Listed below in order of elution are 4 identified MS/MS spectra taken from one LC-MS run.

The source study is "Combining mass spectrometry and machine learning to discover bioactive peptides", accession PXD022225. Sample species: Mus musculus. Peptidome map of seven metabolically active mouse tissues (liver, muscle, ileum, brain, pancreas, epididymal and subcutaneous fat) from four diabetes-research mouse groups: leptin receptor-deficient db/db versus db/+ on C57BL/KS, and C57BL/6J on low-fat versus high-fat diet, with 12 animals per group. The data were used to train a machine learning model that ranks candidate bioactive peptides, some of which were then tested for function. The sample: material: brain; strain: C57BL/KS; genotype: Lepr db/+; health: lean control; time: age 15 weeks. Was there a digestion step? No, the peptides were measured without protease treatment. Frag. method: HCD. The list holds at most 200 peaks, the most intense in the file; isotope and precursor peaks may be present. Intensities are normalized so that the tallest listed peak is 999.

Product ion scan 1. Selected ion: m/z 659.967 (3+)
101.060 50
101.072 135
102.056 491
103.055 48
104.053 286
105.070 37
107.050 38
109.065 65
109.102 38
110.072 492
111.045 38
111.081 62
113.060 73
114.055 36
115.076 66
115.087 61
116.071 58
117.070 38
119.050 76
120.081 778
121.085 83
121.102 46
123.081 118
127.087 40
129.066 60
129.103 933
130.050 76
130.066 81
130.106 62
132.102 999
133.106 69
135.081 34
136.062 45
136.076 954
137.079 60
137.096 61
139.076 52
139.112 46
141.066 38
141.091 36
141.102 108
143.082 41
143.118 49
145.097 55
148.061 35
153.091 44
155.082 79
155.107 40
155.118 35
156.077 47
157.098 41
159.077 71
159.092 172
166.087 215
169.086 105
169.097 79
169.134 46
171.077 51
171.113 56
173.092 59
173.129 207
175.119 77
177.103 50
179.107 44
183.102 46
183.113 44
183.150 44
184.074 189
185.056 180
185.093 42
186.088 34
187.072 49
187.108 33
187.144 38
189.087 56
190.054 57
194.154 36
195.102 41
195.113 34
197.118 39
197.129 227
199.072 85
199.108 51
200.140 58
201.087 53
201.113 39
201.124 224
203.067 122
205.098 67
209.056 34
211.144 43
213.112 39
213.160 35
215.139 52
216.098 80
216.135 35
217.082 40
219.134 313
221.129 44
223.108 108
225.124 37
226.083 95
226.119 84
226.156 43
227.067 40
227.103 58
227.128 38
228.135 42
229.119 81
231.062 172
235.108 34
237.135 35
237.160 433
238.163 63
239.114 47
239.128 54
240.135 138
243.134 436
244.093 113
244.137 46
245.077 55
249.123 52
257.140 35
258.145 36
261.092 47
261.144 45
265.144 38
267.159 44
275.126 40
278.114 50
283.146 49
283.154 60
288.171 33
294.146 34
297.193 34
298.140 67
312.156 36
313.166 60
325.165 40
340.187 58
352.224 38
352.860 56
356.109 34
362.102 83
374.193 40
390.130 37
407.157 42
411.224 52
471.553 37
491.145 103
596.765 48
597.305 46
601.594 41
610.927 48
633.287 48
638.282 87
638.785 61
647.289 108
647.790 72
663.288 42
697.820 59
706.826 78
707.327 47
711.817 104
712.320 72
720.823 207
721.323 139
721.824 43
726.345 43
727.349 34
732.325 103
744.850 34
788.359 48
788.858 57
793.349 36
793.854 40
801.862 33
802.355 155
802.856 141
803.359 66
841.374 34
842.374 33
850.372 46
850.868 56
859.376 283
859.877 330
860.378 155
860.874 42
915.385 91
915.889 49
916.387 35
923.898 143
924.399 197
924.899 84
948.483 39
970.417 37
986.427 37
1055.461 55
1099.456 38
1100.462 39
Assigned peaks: 132.102 [y1 +L], 261.144 [y2 +E], 231.062 [b2 +DD], 362.102 [b3 +M], 491.145 [b4 +E], 732.325 [b6 +KI], 1055.461 [b8 +WH], 596.765 [b9 2+ +H], 647.289 [b10 2+ +T], 720.823 [b11 2+ +F], 802.355 [b12 2+ +Y], 859.376 [b13 2+ +N], 923.898 [b14 2+ +E], 243.134 [y2-H2O], 638.282 [b10-H2O 2+], 711.817 [b11-H2O 2+], 793.349 [b12-H2O 2+], 850.372 [b13-H2O 2+], 850.868 [b13-NH3 2+], 915.385 [b14-NH3 2+], 203.067 [a2], 216.098 [internal NE-CO], 221.129 [internal TF-CO], 226.083 [internal NE-H2O], 239.114 [internal HT], 240.135 [internal EK-H2O], 244.093 [internal NE], 249.123 [internal TF], 258.145 [internal EK], 261.092 [internal ME], 275.126 [internal HH], 278.114 [internal YN], 407.157 [internal YNE], 102.056 [immonium E], 104.053 [immonium M], 110.072 [immonium H], 120.081 [immonium F], 136.076 [immonium Y], 159.092 [immonium W], 121.085 [immonium F isotope], 133.106 [y1 isotope], 137.079 [immonium Y isotope], 244.137 [y2-H2O isotope], 638.785 [b10-H2O 2+ isotope], 647.790 [b10 2+ isotope], 712.320 [b11-H2O 2+ isotope], 721.323 [b11 2+ isotope], 721.824 [b11 2+ 2nd isotope], 793.854 [b12-H2O 2+ isotope], 802.856 [b12 2+ isotope], 803.359 [b12 2+ 2nd isotope], 859.877 [b13 2+ isotope], 860.378 [b13 2+ 2nd isotope], 860.874 [b13 2+ 3rd isotope], 915.889 [b14-NH3 2+ isotope], 916.387 [b14-NH3 2+ 2nd isotope], 924.399 [b14 2+ isotope], 924.899 [b14 2+ 2nd isotope]
Peptide call: DDMEKIWHHTFYNEL
Posterior probability: 0.99
Formula: C90H124N22O27S | Bonds covered: 11 of 14 | Precursor neutral mass: 1976.879 Da | Residues whose order the peaks leave open: K5-I6, W7-H8

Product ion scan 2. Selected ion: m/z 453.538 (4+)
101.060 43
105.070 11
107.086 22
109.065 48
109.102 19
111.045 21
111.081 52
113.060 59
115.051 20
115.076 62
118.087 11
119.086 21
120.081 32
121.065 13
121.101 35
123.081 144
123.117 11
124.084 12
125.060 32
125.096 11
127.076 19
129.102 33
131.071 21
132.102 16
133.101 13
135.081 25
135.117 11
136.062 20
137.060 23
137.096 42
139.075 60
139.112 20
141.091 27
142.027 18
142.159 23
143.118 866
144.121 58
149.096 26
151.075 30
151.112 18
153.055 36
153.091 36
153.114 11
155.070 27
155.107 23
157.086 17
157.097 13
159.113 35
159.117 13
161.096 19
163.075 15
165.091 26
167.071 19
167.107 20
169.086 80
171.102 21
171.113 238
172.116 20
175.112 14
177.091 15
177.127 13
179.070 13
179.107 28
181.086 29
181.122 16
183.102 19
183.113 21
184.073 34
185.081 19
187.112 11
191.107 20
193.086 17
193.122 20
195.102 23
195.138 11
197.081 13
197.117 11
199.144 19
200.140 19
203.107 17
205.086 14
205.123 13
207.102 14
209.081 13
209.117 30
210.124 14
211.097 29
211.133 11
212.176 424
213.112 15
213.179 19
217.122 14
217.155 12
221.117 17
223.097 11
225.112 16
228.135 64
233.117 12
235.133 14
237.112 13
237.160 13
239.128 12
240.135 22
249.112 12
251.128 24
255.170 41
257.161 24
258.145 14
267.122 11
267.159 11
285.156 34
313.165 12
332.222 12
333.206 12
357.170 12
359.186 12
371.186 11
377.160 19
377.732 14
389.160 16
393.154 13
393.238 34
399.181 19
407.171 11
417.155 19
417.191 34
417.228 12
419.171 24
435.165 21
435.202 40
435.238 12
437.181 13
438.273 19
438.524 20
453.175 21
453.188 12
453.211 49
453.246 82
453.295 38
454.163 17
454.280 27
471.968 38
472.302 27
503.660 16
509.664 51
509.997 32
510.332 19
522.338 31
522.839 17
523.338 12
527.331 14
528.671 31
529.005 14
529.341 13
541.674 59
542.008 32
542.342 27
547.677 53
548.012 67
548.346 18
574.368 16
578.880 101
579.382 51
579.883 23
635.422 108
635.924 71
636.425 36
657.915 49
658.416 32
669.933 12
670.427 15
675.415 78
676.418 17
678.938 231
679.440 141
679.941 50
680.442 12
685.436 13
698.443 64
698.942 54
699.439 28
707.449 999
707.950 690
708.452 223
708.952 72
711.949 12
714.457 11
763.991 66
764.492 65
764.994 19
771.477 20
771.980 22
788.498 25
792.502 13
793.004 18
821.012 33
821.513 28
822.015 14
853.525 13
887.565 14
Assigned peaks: 118.087 [y1 +V], 574.368 [y5], 675.415 [y6 +T], 788.498 [y7 +L], 887.565 [y8 +V], 522.338 [y9 2+ +R], 578.880 [y10 2+ +I], 635.422 [y11 2+ +I], 678.938 [y12 2+ +S], 707.449 [y13 2+ +G], 471.968 [y13 3+], 763.991 [y14 2+ +L], 509.664 [y14 3+], 792.502 [y15 2+ +G], 528.671 [y15 3+], 821.012 [y16 2+ +G], 547.677 [y16 3+], 171.113 [b2 +AV], 228.135 [b3 +G], 285.156 [b4 +G], 771.477 [y7-NH3], 669.933 [y12-H2O 2+], 670.427 [y12-NH3 2+], 698.443 [y13-H2O 2+], 210.124 [b3-H2O], 143.118 [a2], 200.140 [a3], 257.161 [a4], 115.051 [internal GG], 129.102 [internal VG-CO], 157.097 [internal VG], 240.135 [internal LGS-H2O], 258.145 [internal LGS], 144.121 [a2 isotope], 172.116 [b2 isotope], 472.302 [y13 3+ isotope], 509.997 [y14 3+ isotope], 510.332 [y14 3+ 2nd isotope], 522.839 [y9 2+ isotope], 523.338 [y9 2+ 2nd isotope], 529.005 [y15 3+ isotope], 529.341 [y15 3+ 2nd isotope], 548.012 [y16 3+ isotope], 548.346 [y16 3+ 2nd isotope], 579.382 [y10 2+ isotope], 579.883 [y10 2+ 2nd isotope], 635.924 [y11 2+ isotope], 636.425 [y11 2+ 2nd isotope], 676.418 [y6 isotope], 679.440 [y12 2+ isotope], 679.941 [y12 2+ 2nd isotope], 680.442 [y12 2+ 3rd isotope], 698.942 [y13-H2O 2+ isotope], 699.439 [y13-H2O 2+ 2nd isotope], 707.950 [y13 2+ isotope], 708.452 [y13 2+ 2nd isotope], 708.952 [y13 2+ 3rd isotope], 764.492 [y14 2+ isotope], 764.994 [y14 2+ 2nd isotope], 793.004 [y15 2+ isotope], 821.513 [y16 2+ isotope], 822.015 [y16 2+ 2nd isotope]
Peptide call: AVGGLGSIIRVLTARKTV
Posterior probability: 0.99
Formula: C80H147N25O22 | Bonds covered: 13 of 17 | Precursor neutral mass: 1810.123 Da | Residues whose order the peaks leave open: A1-V2, A14-T17

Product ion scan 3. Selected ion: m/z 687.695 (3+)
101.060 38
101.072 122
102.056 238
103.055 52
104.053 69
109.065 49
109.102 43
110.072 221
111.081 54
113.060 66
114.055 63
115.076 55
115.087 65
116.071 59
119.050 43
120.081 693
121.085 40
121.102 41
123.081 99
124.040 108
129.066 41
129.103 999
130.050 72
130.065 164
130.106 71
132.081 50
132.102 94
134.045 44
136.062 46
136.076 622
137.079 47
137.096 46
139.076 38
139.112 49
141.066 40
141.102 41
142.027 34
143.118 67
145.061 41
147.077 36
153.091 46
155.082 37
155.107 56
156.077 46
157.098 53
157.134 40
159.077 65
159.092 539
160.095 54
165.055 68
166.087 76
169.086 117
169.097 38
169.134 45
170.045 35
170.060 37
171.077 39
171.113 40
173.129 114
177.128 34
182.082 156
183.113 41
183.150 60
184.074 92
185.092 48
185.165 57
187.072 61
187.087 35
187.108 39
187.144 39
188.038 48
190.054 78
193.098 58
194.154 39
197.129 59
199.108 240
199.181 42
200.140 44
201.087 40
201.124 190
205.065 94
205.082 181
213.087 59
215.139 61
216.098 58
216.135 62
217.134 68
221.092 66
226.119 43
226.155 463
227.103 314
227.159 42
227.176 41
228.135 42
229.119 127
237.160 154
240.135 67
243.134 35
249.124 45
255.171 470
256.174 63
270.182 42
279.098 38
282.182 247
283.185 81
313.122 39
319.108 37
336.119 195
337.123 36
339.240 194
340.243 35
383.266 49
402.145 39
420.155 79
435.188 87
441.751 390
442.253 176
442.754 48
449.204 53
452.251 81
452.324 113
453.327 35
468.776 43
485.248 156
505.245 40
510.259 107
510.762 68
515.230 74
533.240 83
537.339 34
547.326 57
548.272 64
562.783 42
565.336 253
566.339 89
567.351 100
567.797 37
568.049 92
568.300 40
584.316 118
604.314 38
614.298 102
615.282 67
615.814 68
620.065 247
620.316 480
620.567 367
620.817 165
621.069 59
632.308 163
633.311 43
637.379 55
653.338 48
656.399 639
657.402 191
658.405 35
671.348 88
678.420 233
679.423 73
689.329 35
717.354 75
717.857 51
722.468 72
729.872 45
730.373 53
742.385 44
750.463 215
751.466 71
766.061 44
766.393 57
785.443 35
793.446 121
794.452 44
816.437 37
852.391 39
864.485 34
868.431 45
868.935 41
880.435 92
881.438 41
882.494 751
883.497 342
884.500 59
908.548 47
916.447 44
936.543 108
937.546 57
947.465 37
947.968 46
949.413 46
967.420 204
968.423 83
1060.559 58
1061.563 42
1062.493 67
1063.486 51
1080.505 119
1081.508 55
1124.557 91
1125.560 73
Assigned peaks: 205.082 [y2 +DA], 656.399 [y6], 785.443 [y7 +E], 882.494 [y8 +P], 441.751 [y8 2+], 205.065 [b2 +GM[+15.9949]], 319.108 [b3 +N], 420.155 [b4 +T], 533.240 [b5 +L], 632.308 [b6 +V], 689.329 [b7 +G], 852.391 [b8 +Y], 967.420 [b9 +D], 1080.505 [b10 +L], 187.072 [y2-H2O], 864.485 [y8-H2O], 141.066 [b2-CH4SO], 402.145 [b4-H2O], 515.230 [b5-H2O], 614.298 [b6-H2O], 615.282 [b6-NH3], 949.413 [b9-H2O], 1062.493 [b10-H2O], 505.245 [a5], 604.314 [a6], 270.182 [internal LVG], 336.119 [internal GYD], 339.240 [internal PKI], 435.188 [internal VGYD], 449.204 [internal GYDL], 452.251 [internal PEPK], 452.324 [internal PKII], 565.336 [internal PEPKI], 567.351 [internal PKIID], 678.420 [internal PEPKII], 102.056 [immonium E], 104.053 [immonium M], 136.076 [immonium Y], 137.079 [immonium Y isotope], 337.123 [internal GYD isotope], 340.243 [internal PKI isotope], 442.253 [y8 2+ isotope], 442.754 [y8 2+ 2nd isotope], 453.327 [internal PKII isotope], 566.339 [internal PEPKI isotope], 633.311 [b6 isotope], 657.402 [y6 isotope], 658.405 [y6 2nd isotope], 679.423 [internal PEPKII isotope], 883.497 [y8 isotope], 884.500 [y8 2nd isotope], 968.423 [b9 isotope], 1081.508 [b10 isotope]
Peptide call: GM[+15.9949]NTLVGYDLVPEPKIIDA
Posterior probability: 0.99
Formula: C92H149N21O30S | Bonds covered: 13 of 18 | Precursor neutral mass: 2060.063 Da | Residues whose order the peaks leave open: G1-M2, P14-I17, D18-A19

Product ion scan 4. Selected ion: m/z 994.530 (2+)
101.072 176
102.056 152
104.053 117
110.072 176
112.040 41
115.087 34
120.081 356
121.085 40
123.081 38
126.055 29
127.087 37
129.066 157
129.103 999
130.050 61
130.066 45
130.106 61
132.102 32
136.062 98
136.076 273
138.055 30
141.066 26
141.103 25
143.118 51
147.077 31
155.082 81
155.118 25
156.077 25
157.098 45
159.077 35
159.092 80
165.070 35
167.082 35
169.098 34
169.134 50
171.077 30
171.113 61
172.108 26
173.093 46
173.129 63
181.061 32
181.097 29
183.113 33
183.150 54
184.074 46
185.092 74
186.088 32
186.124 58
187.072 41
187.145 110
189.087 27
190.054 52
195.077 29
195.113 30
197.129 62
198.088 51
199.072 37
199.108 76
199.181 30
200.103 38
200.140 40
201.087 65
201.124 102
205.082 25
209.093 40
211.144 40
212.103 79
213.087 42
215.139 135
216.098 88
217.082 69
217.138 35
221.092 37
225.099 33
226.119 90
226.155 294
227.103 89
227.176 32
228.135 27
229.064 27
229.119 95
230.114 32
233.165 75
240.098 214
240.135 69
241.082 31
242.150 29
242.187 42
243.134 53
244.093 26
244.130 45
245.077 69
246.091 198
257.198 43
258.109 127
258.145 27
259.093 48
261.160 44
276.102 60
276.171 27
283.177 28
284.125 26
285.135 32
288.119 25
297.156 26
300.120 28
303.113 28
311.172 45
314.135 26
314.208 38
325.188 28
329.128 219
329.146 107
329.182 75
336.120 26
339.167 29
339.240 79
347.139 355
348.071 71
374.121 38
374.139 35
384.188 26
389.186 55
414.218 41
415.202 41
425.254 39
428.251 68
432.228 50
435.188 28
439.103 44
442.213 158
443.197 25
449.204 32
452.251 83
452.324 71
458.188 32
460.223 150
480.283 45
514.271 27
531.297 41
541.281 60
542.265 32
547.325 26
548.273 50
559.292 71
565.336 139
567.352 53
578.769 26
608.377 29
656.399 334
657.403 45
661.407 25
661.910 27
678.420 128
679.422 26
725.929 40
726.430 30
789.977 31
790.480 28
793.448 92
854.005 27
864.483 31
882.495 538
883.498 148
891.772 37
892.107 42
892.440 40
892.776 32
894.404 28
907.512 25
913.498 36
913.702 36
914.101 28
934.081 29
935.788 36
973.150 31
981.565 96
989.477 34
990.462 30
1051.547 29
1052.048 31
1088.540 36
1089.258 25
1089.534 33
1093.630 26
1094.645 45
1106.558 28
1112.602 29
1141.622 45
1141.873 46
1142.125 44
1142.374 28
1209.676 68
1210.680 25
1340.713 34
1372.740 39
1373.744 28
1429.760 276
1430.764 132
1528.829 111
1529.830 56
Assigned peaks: 205.082 [y2 +DA], 656.399 [y6], 882.495 [y8 +PE], 981.565 [y9 +V], 1094.645 [y10 +L], 1209.676 [y11 +D], 1372.740 [y12 +Y], 1429.760 [y13 +G], 1528.829 [y14 +V], 246.091 [b2 +MN], 347.139 [b3 +T], 460.223 [b4 +L], 559.292 [b5 +V], 894.404 [b8 +GYD], 1106.558 [b10 +LV], 187.072 [y2-H2O], 864.483 [y8-H2O], 229.064 [b2-NH3], 329.128 [b3-H2O], 442.213 [b4-H2O], 443.197 [b4-NH3], 541.281 [b5-H2O], 542.265 [b5-NH3], 989.477 [b9-H2O], 990.462 [b9-NH3], 1088.540 [b10-H2O], 432.228 [a4], 531.297 [a5], 311.172 [internal NTL-H2O], 314.208 [internal TLV], 329.182 [internal NTL], 336.120 [internal GYD], 339.240 [internal PKI], 428.251 [internal NTLV], 435.188 [internal VGYD], 449.204 [internal GYDL], 452.251 [internal PEPK], 452.324 [internal PKII], 565.336 [internal PEPKI], 567.352 [internal PKIID], 678.420 [internal PEPKII], 102.056 [immonium E], 104.053 [immonium M], 136.076 [immonium Y], 657.403 [y6 isotope], 679.422 [internal PEPKII isotope], 883.498 [y8 isotope], 1089.534 [b10-H2O isotope], 1210.680 [y11 isotope], 1373.744 [y12 isotope], 1430.764 [y13 isotope], 1529.830 [y14 isotope]
Peptide call: MNTLVGYDLVPEPKIIDA
Posterior probability: 0.99
Formula: C90H146N20O28S | Bonds covered: 11 of 17 | Precursor neutral mass: 1987.045 Da | Residues whose order the peaks leave open: M1-N2, P11-E12, P13-I16, D17-A18